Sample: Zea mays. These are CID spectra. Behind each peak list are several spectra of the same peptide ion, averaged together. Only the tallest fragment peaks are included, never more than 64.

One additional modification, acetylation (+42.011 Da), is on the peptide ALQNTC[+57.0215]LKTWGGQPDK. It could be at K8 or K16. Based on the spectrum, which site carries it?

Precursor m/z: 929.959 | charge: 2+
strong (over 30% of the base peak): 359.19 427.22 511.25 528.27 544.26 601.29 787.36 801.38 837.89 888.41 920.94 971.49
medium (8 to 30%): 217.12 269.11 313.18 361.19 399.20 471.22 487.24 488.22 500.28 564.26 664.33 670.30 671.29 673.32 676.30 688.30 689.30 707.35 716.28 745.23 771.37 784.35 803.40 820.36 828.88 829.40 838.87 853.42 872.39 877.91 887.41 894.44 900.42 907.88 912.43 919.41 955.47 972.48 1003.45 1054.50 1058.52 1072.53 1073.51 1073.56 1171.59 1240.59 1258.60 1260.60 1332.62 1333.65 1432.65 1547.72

The signal assigned to y(3) at 359.19, y(6) at 601.29 and y(8) at 888.41 is compatible with K8 and not with K16. The modified residue is K8: ALQNTC[+57.0215]LK[+42.0106]TWGGQPDK.

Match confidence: very strong
Peak annotations: b(3) = 313.18, y(3) = 359.19, b(4) = 427.22, y(4) = 487.24, a(5) = 500.28, b(5)-NH3 = 511.25, b(5) = 528.27, y(5) = 544.26, y(6) = 601.29, b(6)-H2O = 670.30, b(6)-NH3 = 671.29, b(6) = 688.30, b(7)-NH3 = 784.35, y(7) = 787.36, b(7) = 801.38, y(14)-H2O²⁺ = 828.88, y(14)-NH3²⁺ = 829.40, y(14)²⁺ = 837.89, y(8) = 888.41, y(15)²⁺ = 894.44, prec-H2O²⁺ = 920.94, b(8) = 971.49, b(8) 13C = 972.48, b(9)-H2O = 1054.50, y(9) = 1058.52, b(9) = 1072.53, y(10) = 1171.59, b(10)-H2O = 1240.59, b(10) = 1258.60, y(12) = 1432.65